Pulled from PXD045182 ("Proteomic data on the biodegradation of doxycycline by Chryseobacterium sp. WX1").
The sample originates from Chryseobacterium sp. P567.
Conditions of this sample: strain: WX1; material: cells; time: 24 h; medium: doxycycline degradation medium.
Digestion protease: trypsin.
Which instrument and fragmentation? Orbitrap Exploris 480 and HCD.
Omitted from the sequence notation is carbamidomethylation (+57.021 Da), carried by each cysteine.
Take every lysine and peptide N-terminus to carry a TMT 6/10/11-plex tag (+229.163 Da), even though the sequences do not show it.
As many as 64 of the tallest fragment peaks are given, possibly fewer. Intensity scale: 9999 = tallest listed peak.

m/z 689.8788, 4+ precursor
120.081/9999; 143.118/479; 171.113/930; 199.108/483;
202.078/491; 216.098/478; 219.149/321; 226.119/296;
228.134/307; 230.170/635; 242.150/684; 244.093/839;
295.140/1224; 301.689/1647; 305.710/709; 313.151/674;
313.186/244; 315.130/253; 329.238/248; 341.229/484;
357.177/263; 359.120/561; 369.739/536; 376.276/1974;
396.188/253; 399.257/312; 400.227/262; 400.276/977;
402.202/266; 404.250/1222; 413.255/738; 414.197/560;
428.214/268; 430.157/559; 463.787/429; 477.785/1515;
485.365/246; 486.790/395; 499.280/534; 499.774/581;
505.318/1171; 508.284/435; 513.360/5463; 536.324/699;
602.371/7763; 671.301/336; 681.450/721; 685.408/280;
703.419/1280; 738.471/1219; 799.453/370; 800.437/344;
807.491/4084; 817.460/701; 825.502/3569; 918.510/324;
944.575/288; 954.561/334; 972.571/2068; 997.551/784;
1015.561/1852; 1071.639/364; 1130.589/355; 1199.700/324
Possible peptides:
- VAIPAGSFVAGLADQDPTNTPEK (0.99)
Modifications: only the fixed ones
Formula: C117[13C]8H200N28[15N]2O39
Theoretical neutral mass: 2755.4798 Da
Precursor error: +2.3 ppm
Intensity explained: 87%
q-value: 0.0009
Fragment assignments: 120.081 Imm-F, 143.118 int. VA-CO, 171.113 int. VA, 199.108 int. PT, 216.098 int. TN, 226.119 int. PAG, 228.134 int. VAG, 230.170 intact tag, 242.150 int. AGL, 244.093 int. DQ, 295.140 int. PTN-H2O, 301.689 y3++, 313.151 int. PTN, 313.186 int. AGLA, 315.130 int. ADQ, 329.238 b1, 357.177 int. GLAD, 359.120 int. DQD, 376.276 y1, 400.227 y5-H2O++, 400.276 b2, 414.197 int. PTNT, 428.214 int. LADQ, 430.157 int. ADQD, 485.365 a3, 499.280 y7-H2O++, 499.774 y7-NH3++, 505.318 y2, 508.284 y7++, 513.360 b3, 602.371 y3, 681.450 b5, 685.408 y4-H2O, 703.419 y4, 738.471 b6, 799.453 y5-H2O, 800.437 y5-NH3, 807.491 b7-H2O, 817.460 y5, 825.502 b7, 918.510 y6, 944.575 a8, 954.561 b8-H2O, 972.571 b8, 997.551 y7-H2O, 1015.561 y7, 1071.639 b9, 1130.589 y8, 1199.700 b11